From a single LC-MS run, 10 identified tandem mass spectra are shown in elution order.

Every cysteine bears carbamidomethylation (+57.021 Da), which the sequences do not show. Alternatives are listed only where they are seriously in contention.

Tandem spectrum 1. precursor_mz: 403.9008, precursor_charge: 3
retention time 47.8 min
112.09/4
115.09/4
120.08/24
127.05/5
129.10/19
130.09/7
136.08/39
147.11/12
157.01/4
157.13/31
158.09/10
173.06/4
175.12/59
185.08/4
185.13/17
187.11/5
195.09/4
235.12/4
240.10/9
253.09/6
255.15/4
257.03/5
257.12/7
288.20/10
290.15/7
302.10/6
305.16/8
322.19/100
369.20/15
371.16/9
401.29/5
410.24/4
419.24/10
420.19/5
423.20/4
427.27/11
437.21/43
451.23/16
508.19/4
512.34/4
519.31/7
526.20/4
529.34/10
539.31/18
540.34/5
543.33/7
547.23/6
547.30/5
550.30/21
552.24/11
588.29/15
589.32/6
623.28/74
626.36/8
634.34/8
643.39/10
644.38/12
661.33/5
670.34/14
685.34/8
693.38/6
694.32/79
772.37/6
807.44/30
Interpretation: KGQLIMGIGHR (highly likely)
Calculated monoisotopic mass: 1208.6812 Da
Mass error: -0.5 ppm
Residues whose order the peaks leave open: K1-L4, G7-I8, G9-H10
Identified fragments:
112.09	R-NH3 immonium
158.09	y1-NH3
175.12	y1
369.20	y3
410.24	b4-NH3
427.27	b4
539.31	y5
540.34	b5
670.34	y6
Probable co-eluting peptide: HDWSPHFER (3+), giving b2 253.09, y3 451.23, b4 526.20, y4 588.29, y5 685.34, y6 772.37

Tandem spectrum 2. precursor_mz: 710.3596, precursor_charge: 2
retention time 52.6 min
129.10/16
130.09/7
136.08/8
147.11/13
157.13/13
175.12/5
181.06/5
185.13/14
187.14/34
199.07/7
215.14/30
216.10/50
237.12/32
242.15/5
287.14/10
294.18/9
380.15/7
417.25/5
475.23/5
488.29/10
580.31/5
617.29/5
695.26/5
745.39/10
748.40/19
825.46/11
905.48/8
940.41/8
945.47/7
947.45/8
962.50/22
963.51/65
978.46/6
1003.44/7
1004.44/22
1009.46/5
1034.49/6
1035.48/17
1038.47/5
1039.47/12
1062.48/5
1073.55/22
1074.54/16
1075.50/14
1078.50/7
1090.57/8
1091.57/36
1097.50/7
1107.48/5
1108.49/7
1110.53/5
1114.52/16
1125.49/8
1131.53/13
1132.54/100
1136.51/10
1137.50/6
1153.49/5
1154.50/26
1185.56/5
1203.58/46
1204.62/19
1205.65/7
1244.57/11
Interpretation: AIVSADDPAYAAQK (highly likely)
Calculated monoisotopic mass: 1418.7042 Da
Mass error: +0.3 ppm
Residues whose order the peaks leave open: A1-I2, V3-A5, P8-A9, A11-Q13
Identified fragments:
129.10	y1-H2O
130.09	y1-NH3
136.08	Y immonium
147.11	y1
157.13	a2
185.13	b2
417.25	y4
580.31	y5
748.40	y7
978.46	y9
Probable co-eluting peptide: TLLQGSSSRPPFK (2+), giving b2 215.14, y2 294.18, y4 488.29, y8 905.48, y9 962.50, y10 1090.57

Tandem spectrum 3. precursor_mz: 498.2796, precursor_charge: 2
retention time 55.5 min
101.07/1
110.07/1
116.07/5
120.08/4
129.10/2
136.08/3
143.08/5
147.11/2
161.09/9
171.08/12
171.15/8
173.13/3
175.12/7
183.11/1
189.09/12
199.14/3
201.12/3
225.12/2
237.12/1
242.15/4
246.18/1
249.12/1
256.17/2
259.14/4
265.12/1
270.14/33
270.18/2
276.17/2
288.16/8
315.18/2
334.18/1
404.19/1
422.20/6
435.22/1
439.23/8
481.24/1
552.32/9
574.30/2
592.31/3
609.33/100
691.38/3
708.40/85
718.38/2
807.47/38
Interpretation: STVVGLYTR (almost certain)
Calculated monoisotopic mass: 994.5447 Da
Mass error: -0.1 ppm
Residues whose order the peaks leave open: S1-T2
Identified fragments:
136.08	Y immonium
161.09	a2
171.08	b2-H2O
171.15	int VV-CO
173.13	int TV-CO
175.12	y1
183.11	int TV-H2O
189.09	b2
199.14	int VV
201.12	int TV
237.12	int YT-CO
256.17	int VVG
259.14	y2-NH3
265.12	int YT
270.14	b3-H2O
276.17	y2
288.16	b3
334.18	int GLY
422.20	y3-NH3
435.22	int GLYT
439.23	y3
552.32	y4
592.31	y5-NH3
609.33	y5
691.38	y6-NH3
708.40	y6
807.47	y7

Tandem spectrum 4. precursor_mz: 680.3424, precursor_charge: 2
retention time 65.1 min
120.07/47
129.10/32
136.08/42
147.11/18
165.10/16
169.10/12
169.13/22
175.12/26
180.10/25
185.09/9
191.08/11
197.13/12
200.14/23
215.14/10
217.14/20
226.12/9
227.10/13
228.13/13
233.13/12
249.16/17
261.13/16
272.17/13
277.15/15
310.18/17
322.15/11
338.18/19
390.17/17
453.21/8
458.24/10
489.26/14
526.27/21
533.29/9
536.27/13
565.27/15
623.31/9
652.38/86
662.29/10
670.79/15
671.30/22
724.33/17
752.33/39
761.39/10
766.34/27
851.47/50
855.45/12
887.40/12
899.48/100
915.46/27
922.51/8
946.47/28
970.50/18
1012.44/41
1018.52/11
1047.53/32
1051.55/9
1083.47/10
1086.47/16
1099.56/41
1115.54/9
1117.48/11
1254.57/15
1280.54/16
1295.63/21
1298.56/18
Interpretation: LM(+15.99)EAPANIMTPR (highly likely)
Calculated monoisotopic mass: 1358.6686 Da
Mass error: +1.2 ppm
Residues whose order the peaks leave open: L1-M2, P5-T10
Identified fragments:
175.12	y1
197.13	b2-CH4SO
233.13	a2
261.13	b2
272.17	y2
390.17	b3
899.48	y8
970.50	y9
1099.56	y10

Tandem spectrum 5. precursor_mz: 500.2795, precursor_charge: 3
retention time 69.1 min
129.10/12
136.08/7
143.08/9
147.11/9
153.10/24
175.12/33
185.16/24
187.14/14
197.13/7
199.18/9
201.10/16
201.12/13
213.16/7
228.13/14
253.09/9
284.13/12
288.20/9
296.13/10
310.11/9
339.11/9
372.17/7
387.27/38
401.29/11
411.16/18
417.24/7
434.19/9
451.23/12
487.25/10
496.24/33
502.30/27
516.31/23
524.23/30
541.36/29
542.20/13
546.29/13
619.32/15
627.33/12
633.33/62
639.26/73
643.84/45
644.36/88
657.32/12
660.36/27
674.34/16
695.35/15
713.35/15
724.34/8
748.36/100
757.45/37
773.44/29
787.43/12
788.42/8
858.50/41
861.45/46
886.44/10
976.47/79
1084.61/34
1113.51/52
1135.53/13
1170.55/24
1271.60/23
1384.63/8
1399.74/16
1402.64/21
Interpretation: VLSDSVELDLRPR (highly likely)
Calculated monoisotopic mass: 1497.8151 Da
Mass error: +1.0 ppm
Residues whose order the peaks leave open: S3-D4, S5-D9, L10-P12
Identified fragments:
175.12	y1
185.16	a2
213.16	b2
541.36	y4
643.84	y11^2+
1084.61	y9
1399.74	y12
Probable co-eluting peptide: EGIRQEIQELER (3+), giving y3 417.24, y4 546.29, y5 674.34, b6 713.35, y6 787.43

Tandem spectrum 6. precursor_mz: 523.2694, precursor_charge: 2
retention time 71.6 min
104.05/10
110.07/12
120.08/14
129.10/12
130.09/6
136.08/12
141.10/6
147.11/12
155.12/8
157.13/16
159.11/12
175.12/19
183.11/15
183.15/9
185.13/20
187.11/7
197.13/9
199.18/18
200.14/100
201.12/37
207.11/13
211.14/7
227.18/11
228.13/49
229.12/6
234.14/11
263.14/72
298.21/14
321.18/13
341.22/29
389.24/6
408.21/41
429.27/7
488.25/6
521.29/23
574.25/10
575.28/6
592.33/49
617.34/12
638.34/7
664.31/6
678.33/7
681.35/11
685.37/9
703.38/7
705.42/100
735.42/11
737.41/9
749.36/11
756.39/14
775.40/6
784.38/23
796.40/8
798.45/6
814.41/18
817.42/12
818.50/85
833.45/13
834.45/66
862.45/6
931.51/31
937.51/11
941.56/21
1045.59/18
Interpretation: DLNWQLEK (highly likely)
Calculated monoisotopic mass: 1044.5240 Da
Mass error: +0.2 ppm
Residues whose order the peaks leave open: D1-L2, W4-Q5, L6-E7
Identified fragments:
129.10	y1-H2O
130.09	y1-NH3
147.11	y1
201.12	a2
229.12	b2
389.24	y3
685.37	y5-H2O
703.38	y5
817.42	y6
Probable co-eluting peptide: NLILAISSSK (2+), giving b2 228.13, y2 234.14, y3 321.18, b3 341.22, y4 408.21, y5 521.29, y6 592.33, y7 705.42, y8 818.50

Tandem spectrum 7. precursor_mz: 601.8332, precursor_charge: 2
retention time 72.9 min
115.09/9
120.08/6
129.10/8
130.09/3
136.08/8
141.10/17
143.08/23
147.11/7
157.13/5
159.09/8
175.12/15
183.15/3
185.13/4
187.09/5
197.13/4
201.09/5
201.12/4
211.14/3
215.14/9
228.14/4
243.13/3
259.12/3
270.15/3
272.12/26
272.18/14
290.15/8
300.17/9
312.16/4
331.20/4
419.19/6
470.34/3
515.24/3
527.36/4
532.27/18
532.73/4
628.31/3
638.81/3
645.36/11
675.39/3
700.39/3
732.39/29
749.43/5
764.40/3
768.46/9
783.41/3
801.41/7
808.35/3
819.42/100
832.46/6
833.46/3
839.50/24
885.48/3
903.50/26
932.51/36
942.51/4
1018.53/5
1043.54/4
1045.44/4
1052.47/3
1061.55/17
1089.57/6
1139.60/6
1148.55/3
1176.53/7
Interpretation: LWAGTM(+15.99)GPLIK (highly likely)
Calculated monoisotopic mass: 1201.6529 Da
Mass error: -0.9 ppm
Residues whose order the peaks leave open: L1-W2, G4-M6, P8-I10
Identified fragments:
129.10	y1-H2O
130.09	y1-NH3
147.11	y1
159.09	W immonium
272.18	a2
300.17	b2
470.34	y4
527.36	y5
768.46	y8-CH4SO
832.46	y8
839.50	y9-CH4SO
885.48	y9-H2O
903.50	y9
Probable co-eluting peptide: AAEISSILEDR (2+), giving b2 143.08, y1 175.12, b3 272.12, y2 290.15, y3 419.19, y4 532.27, y5 645.36, y6 732.39, y7 819.42, y8 932.51, y9 1061.55

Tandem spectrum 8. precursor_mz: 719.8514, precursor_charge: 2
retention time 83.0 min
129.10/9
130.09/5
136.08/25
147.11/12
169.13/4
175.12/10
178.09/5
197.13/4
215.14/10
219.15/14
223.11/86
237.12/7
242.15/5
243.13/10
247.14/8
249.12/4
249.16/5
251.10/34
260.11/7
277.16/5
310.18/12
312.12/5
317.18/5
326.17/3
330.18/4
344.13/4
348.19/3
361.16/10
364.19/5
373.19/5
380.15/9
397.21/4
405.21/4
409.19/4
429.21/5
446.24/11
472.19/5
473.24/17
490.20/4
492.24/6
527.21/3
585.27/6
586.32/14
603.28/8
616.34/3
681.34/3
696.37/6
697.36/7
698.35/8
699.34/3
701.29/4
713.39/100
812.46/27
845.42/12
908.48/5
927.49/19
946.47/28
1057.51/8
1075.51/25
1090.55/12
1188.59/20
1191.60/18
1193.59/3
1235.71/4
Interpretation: SYLETMQLYYK (almost certain)
Calculated monoisotopic mass: 1437.6850 Da
Mass error: +2.3 ppm
Residues whose order the peaks leave open: S1-Y2, M6-Q7
Identified fragments:
129.10	y1-H2O
130.09	y1-NH3
136.08	Y immonium
147.11	y1
215.14	int LE-CO
223.11	a2
242.15	int QL
243.13	int LE
249.16	int YL-CO
251.10	b2
260.11	int MQ
277.16	int YL
310.18	y2
361.16	int TMQ
364.19	b3
373.19	int MQL
405.21	int QLY
473.24	y3
490.20	int ETMQ
586.32	y4
697.36	y5-NH3
845.42	y6
946.47	y7
1057.51	y8-H2O
1075.51	y8
1188.59	y9

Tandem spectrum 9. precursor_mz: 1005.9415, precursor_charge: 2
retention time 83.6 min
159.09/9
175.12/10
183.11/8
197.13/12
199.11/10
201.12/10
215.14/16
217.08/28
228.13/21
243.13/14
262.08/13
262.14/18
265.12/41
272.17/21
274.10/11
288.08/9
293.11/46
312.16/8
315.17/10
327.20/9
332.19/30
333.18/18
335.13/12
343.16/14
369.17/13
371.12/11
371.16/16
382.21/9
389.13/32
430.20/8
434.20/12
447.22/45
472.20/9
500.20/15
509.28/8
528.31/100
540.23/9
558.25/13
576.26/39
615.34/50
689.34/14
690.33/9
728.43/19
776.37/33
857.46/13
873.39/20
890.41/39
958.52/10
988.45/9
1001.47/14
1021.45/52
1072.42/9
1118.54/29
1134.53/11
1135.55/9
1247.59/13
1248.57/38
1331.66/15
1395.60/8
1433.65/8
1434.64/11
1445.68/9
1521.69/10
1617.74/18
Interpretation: TDGDLNM(+15.99)NLMNSLENADK (almost certain)
Calculated monoisotopic mass: 2009.8670 Da
Mass error: +0.7 ppm
Residues whose order the peaks leave open: T1-D2, L5-N6, D17-K18
Identified fragments:
217.08	b2
262.14	y2
274.10	b3
288.08	int DGD
315.17	y3-H2O
333.18	y3
343.16	int DLN
371.12	b4-H2O
389.13	b4
430.20	y4-NH3
447.22	y4
558.25	y5-H2O
576.26	y5
689.34	y6
776.37	y7
873.39	y8-NH3
890.41	y8
1021.45	y9
1134.53	y10
1248.57	y11
1395.60	y12

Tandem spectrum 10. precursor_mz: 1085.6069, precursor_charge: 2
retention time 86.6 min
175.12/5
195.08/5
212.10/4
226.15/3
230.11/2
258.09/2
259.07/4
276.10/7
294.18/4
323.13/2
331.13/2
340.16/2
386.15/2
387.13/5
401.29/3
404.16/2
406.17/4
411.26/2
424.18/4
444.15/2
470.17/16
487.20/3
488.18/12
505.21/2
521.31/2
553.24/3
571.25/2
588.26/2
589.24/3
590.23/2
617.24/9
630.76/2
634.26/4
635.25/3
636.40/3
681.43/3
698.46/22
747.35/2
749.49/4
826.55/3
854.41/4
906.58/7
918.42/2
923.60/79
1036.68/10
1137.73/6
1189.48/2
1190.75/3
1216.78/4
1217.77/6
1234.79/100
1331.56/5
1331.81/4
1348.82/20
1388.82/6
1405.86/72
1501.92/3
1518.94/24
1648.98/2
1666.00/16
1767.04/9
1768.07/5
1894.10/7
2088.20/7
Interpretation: QM(+15.99)QTFLGNPTIPKPSIILR (almost certain)
Calculated monoisotopic mass: 2169.1980 Da
Mass error: +0.6 ppm
Residues whose order the peaks leave open: Q1-M2, P14-I16
Identified fragments:
175.12	y1
212.10	b2-CH4SO
226.15	int PK
230.11	int QT
258.09	b2-H2O
259.07	b2-NH3
276.10	b2
340.16	b3-CH4SO
386.15	b3-H2O
387.13	b3-NH3
401.29	y3
404.16	b3
411.26	int PSII
487.20	b4-H2O
488.18	b4-NH3
505.21	b4
634.26	b5-H2O
635.25	b5-NH3
636.40	int PKPSII
681.43	y6-NH3
698.46	y6
747.35	b6-H2O
826.55	y7
906.58	y8-NH3
918.42	b8-H2O
923.60	y8
1036.68	y9
1137.73	y10
1216.78	y11-H2O
1217.77	y11-NH3
1234.79	y11
1331.81	y12-NH3
1348.82	y12
1388.82	y13-NH3
1405.86	y13
1501.92	y14-NH3
1518.94	y14
1648.98	y15-NH3
1666.00	y15
1767.04	y16

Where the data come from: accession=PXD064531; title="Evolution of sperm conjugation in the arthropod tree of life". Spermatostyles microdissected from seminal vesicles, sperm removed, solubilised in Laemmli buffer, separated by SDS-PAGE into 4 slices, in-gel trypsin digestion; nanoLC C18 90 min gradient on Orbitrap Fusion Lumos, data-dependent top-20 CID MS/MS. Protein digestion was performed with trypsin. For these measurements the instrument was Orbitrap Fusion Lumos.